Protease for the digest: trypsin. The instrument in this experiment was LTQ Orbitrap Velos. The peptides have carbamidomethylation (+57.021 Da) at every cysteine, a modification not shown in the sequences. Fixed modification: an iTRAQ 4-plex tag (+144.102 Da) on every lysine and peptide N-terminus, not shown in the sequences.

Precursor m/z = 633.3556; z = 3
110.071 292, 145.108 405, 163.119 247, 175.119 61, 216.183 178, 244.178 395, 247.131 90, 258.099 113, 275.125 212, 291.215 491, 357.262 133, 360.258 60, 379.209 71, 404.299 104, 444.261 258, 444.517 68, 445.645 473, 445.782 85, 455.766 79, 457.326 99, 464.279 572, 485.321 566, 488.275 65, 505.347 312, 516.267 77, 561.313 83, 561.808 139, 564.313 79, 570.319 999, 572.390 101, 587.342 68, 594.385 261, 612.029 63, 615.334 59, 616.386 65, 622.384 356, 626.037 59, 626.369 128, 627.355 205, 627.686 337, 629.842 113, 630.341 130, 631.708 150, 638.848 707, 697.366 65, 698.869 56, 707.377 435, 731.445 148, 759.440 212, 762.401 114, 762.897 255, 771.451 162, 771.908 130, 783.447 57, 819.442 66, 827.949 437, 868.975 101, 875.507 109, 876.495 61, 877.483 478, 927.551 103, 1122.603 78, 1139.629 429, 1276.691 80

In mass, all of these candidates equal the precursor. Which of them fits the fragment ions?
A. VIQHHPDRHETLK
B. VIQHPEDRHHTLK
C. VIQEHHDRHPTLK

Candidate A.

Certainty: secure
Explained peaks:
| m/z | ion |
|---|---|
| 110.071 | H immonium |
| 145.108 | cleaved tag |
| 216.183 | a1 |
| 244.178 | b1 |
| 247.131 | HH-CO internal |
| 275.125 | HH internal |
| 291.215 | y1 |
| 357.262 | b2 |
| 379.209 | IQH internal |
| 404.299 | y2 |
| 455.766 | y6-NH3++ |
| 457.326 | a3 |
| 464.279 | y6++ |
| 485.321 | b3 |
| 505.347 | y3 |
| 516.267 | IQHH internal |
| 561.313 | y8-H2O++ |
| 561.808 | y8-NH3++ |
| 564.313 | b8++ |
| 570.319 | y8++ |
| 594.385 | a4 |
| 616.386 | y4-H2O |
| 622.384 | b4 |
| 627.355 | precursor-H2O+++ |
| 627.686 | precursor-NH3+++ |
| 629.842 | y9-H2O++ |
| 630.341 | y9-NH3++ |
| 638.848 | y9++ |
| 697.366 | b10++ |
| 698.869 | y10-NH3++ |
| 707.377 | y10++ |
| 731.445 | a5 |
| 759.440 | b5 |
| 762.401 | y11-H2O++ |
| 762.897 | y11-NH3++ |
| 771.451 | y5 |
| 819.442 | y12-NH3++ |
| 827.949 | y12++ |
| 927.551 | y6 |
| 1122.603 | y8-NH3 |
| 1139.629 | y8 |
| 1276.691 | y9 |